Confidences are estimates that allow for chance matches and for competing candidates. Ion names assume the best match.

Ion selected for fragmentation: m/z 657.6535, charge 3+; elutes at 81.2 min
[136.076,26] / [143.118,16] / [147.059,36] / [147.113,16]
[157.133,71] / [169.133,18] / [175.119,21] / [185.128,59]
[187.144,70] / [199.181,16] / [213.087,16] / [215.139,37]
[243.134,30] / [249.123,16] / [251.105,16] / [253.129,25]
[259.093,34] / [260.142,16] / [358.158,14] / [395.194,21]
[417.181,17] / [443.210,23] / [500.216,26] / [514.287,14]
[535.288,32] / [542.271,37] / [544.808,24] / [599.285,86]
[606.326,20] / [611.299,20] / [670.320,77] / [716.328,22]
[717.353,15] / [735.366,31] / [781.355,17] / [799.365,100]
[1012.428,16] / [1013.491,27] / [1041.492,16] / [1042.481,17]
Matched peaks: 147.113 = y(1) +K, 395.194 = y(3) +M(+15.99)T, 599.285 = y(5) +GF, 670.320 = y(6) +A, 799.365 = y(7) +E, 1013.491 = y(9) +TI, 185.128 = b(2) +AL, 443.210 = b(4) +EE, 542.271 = b(5) +V, 716.328 = b(6) +C(+71.04), 535.288 = y(5)-CH4SO, 606.326 = y(6)-CH4SO, 735.366 = y(7)-CH4SO, 781.355 = y(7)-H2O, 1041.492 = b(9)-H2O, 157.133 = a(2), 514.287 = a(5), 187.144 = internal TI-CO, 215.139 = internal TI, 243.134 = internal LE, 259.093 = internal EE, 358.158 = internal EEV, 417.181 = internal C(+71.04)IE
First choice: ALEEVC(+71.04)IETIEAGFM(+15.99)TK
Confidence in the match: 99%
Formula: C85H139N19O30S2 | Monoisotopic mass: 1969.9377 Da | Backbone bonds with an ion: 10 of 16 | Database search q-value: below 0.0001 | From protein: Isocitrate dehydrogenase [NADP] cytoplasmic (IDH1, Q9XSG3) | Observed mass: 1969.939 Da | Order not shown by the fragments: A1-L2, I7-E8, T9-I10, G13-F14, M15-T16

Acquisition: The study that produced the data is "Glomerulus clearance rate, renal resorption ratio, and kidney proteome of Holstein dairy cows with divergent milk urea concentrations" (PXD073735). The sample material stems from Bos taurus. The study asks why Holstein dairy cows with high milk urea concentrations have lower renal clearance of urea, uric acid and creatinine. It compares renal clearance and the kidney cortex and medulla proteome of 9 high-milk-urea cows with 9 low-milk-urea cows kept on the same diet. Proteins were subjected to digestion with trypsin. Run on Q Exactive HF.